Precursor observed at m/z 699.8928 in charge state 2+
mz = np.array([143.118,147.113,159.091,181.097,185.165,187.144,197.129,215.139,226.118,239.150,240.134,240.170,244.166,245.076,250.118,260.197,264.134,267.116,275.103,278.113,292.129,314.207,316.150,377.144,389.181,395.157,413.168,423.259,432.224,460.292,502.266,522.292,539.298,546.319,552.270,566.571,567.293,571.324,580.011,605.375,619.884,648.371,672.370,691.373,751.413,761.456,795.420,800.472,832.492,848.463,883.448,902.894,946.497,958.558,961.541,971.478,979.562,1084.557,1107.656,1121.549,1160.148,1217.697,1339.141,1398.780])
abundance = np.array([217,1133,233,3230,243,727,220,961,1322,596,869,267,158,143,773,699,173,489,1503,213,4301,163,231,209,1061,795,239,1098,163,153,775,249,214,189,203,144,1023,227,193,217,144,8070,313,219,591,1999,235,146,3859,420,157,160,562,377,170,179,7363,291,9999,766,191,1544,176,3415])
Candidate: YQKFALPQYLK
Probability: 99%
Not ruled out: none found
Chemical formula: C69H103N15O16
Monoisotopic mass: 1397.7707 Da
Error: +0.2 ppm
Bonds covered: 9 of 10
Observed mass: 1397.771 Da
Ion assignments: 147.113: y1; 226.118: internal PQ; 260.197: y2; 264.134: a2; 275.103: b2-NH3; 292.129: b2; 389.181: internal PQY; 423.259: y3; 460.292: internal KFAL; 502.266: internal LPQY; 539.298: a4; 567.293: b4; 648.371: y5; 691.373: prec-NH3++; 751.413: b6; 761.456: y6; 832.492: y7; 848.463: b7; 979.562: y8; 1107.656: y9; 1398.780: prec

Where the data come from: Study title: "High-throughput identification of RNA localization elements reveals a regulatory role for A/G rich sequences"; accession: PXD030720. The origin of the sample is Mus musculus. The study identifies RNA sequence elements in mouse 3′ UTRs that direct transcripts to neurites, using a massively parallel reporter assay in neuronal cell lines. Proteins binding the identified localization elements were found by pull-down with desthiobiotinylated RNA probes from lysates of differentiated CAD or N2a cells, followed by LC-MS/MS. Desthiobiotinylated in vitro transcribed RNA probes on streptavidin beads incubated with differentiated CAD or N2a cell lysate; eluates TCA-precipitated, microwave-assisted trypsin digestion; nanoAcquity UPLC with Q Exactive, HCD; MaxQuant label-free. The sample: material: RNA pull-down eluate from differentiated neuronal cell lysate; extract: desthiobiotinylated RNA affinity purification. Digestion protease: trypsin. Instrument of acquisition: Q Exactive HF. Fragment m/z values are singly charged equivalents where a charge could be assigned, and as recorded otherwise.